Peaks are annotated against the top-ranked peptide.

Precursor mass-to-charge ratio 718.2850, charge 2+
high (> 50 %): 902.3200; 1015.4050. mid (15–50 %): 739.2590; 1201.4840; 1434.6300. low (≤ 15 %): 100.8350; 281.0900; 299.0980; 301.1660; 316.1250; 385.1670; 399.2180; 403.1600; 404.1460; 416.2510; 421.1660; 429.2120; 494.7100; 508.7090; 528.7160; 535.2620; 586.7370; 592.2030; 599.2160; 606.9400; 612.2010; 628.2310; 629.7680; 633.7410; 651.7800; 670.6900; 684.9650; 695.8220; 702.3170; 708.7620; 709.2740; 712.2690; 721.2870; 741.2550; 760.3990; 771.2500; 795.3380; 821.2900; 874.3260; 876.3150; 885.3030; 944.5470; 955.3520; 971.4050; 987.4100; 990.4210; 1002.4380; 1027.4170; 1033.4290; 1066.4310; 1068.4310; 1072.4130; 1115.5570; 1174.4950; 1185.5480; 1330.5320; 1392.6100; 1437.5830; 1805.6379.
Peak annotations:
y3 +WES 421.1660
b6 739.2590
b7 +Y 902.3200
b8 +I 1015.4050
b9 +W 1201.4840
b10 +E 1330.5320
y3-18 403.1600
b7-17 885.3030
a7 874.3260
a8 987.4100
int(WE) 316.1250
int(IWE) 429.2120
Candidate: HNDDEQYIWES, probability 98%
Formula: C62H82N16O24 | Theoretical neutral mass: 1434.5688 Da | Error: -9.3 ppm | Matched intensity: 63% | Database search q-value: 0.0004 | Observed mass: 1434.555 Da | Peptide ends: one end was not made by the enzyme | Order not fixed by the main ion series: H1-Q6

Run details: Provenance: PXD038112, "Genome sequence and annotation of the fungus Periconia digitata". Sample origin: Periconia digitata. Conditions of this sample: strain: Y3 (CNCM I-4278); material: mycelium. Proteins were subjected to digestion with trypsin. Mass spectrometer: timsTOF Pro.